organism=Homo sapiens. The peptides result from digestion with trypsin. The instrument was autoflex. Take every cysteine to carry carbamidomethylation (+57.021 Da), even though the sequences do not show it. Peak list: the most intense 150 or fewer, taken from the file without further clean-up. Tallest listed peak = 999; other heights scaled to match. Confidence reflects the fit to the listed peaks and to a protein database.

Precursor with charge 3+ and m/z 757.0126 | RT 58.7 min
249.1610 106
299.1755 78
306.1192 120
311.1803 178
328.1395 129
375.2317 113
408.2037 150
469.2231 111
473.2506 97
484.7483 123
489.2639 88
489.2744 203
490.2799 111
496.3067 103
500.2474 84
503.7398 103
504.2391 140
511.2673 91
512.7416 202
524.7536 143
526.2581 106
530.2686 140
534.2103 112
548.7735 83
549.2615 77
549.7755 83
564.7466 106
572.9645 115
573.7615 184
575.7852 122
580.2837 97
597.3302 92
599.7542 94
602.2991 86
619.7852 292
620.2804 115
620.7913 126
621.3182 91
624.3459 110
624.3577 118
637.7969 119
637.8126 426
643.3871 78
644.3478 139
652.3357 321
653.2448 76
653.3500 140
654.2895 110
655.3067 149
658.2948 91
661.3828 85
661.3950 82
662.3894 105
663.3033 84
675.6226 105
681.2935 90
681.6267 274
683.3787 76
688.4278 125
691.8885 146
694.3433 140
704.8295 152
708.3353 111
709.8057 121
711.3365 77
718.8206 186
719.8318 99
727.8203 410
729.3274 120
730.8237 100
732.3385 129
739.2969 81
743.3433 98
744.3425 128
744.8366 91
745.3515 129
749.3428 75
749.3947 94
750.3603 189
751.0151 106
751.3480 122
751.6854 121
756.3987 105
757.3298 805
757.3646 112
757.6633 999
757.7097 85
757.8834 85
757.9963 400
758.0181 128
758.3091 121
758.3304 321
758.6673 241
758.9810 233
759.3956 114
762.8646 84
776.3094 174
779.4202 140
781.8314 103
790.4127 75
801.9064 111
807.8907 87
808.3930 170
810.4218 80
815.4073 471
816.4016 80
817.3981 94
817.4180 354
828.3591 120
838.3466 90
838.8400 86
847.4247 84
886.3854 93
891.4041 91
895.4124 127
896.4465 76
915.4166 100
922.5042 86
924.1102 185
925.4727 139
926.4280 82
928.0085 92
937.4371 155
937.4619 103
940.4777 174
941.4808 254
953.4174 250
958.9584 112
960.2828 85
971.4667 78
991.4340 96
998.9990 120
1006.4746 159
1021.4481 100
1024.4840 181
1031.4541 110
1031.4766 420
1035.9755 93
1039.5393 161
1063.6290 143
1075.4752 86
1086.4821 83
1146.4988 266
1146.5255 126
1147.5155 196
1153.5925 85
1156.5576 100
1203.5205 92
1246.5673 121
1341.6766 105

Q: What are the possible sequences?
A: {"PITLHDMESVDSEYYNSLR": "99%"}

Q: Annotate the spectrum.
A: 375.2317: y3, 408.2037: y6 2+, 469.2231: b8 2+, 489.2744: y4, 490.2799: y4 M+1, 503.7398: b9-H2O 2+, 512.7416: b9 2+, 564.7466: y9-H2O 2+, 573.7615: y9 2+, 619.7852: b11 2+, 652.3357: y5, 654.2895: b12-H2O 2+, 658.2948: y11-NH3 2+, 663.3033: b12 2+, 718.8206: b13-H2O 2+, 727.8203: b13 2+, 751.0151: prec-H2O 3+, 751.3480: prec-H2O 3+ M+1, 751.6854: prec-H2O 3+ M+2, 808.3930: b7, 815.4073: y6, 926.4280: y7-H2O, 937.4371: b8, 991.4340: b17 2+, 1006.4746: b9-H2O, 1021.4481: y17-NH3 2+, 1024.4840: b9, 1031.4766: y8, 1086.4821: y18 2+, 1146.4988: y9

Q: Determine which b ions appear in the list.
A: b7, b8, b9, b11, b12, b13 and b17.

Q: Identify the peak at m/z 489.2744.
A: The annotation at m/z 489.2744 is y4, which stands for the last 4 residues (NSLR), charge 1+.

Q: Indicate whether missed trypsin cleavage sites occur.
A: No.